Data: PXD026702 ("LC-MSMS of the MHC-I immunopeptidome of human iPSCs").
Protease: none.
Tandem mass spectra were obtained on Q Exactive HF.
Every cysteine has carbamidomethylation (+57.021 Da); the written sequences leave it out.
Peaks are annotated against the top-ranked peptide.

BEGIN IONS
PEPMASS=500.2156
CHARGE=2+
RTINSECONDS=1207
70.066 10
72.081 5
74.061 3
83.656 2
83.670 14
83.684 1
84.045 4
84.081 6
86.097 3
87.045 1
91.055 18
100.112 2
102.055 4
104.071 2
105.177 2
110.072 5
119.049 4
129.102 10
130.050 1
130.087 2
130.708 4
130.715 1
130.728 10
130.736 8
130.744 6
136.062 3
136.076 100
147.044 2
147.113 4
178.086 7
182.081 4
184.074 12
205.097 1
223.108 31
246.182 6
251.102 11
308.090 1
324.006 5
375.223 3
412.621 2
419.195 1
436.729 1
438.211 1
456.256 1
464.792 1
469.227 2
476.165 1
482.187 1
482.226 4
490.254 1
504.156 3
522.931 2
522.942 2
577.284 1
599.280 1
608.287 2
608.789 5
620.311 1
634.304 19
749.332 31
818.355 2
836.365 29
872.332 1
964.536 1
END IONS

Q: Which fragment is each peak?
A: 147.11 y1, 246.18 y2, 375.22 y3, 490.25 y4, 577.28 y5, 634.30 y6, 749.33 y7, 836.37 y8, 251.10 b2, 129.10 y1-H2O, 130.09 y1-NH3, 818.36 y8-H2O, 223.11 a2, 72.08 imm(V), 84.05 imm(E-H2O), 84.08 imm(K-NH3), 102.06 imm(E), 136.08 imm(Y)

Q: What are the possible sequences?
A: YSDGSDEVK (confidence 99%)